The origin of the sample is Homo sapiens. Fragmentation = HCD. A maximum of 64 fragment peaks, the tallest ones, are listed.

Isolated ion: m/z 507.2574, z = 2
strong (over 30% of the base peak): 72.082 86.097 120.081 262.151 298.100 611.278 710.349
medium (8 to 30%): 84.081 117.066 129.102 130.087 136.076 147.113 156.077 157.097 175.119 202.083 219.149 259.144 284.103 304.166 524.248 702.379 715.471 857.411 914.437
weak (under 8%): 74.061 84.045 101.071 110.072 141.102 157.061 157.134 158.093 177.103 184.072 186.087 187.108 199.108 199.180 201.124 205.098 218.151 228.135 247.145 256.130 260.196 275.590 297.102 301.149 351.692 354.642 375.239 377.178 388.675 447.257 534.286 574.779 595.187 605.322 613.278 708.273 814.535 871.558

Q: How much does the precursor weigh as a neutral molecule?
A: Taking the proton mass 1.00728 off the m/z and then multiplying by 2 gives 1012.500 Da.

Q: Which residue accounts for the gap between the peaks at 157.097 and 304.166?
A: Between the peaks lies a gap of 147.069, matching phenylalanine (F), for which the residue mass is 147.068.

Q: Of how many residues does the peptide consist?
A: Peptide length = 9 residues.

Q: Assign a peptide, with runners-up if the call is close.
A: VGFVSFDSR [99%]

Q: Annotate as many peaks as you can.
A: Imm-V 72.082, Imm-F 120.081, a2 129.102, b2 157.097, y1-NH3 158.093, y1 175.119, internal GF-CO 177.103, internal VS 187.108, internal GF 205.098, internal FV-CO 219.149, internal FV 247.145, y2 262.151, b3 304.166, y3 377.178, y4 524.248, y5 611.278, y6 710.349, y7 857.411, y8 914.437

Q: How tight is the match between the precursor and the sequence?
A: Using the theoretical m/z of 507.2562, one obtains an error of +2.4 ppm.

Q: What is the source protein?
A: RNA-binding protein with multiple splicing (RBPMS, Q93062), residues 63 to 71.